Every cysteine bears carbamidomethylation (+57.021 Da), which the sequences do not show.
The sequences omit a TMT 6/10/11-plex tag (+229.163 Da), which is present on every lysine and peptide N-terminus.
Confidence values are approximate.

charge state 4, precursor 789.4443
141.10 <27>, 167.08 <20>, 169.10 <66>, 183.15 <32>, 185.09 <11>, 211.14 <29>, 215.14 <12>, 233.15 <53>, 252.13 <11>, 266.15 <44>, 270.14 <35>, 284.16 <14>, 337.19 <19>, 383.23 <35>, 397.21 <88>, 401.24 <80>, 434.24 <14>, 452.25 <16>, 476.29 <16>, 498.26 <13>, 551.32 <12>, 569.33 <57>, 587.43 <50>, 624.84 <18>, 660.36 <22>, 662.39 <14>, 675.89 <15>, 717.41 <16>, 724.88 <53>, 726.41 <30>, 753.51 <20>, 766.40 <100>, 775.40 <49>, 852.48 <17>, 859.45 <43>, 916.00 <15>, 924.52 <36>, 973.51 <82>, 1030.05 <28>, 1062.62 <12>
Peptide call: SADTPSAPSPPPTPAPVPVPLPPSVPAPVSV (prob. 60%)
Observed mass: 3153.748 Da
Peaks accounted for: 383.23 (y4-H2O) | 401.24 (y4) | 551.32 (y6-H2O) | 569.33 (y6) | 852.48 (y9) | 1062.62 (y11)

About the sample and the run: The sample was prepared from Mus musculus. The sample: material: liver; extract: phosphopeptides (IMAC enrichment). Protease used: trypsin. Spectra were acquired by HCD fragmentation; the instrument was Q Exactive Plus.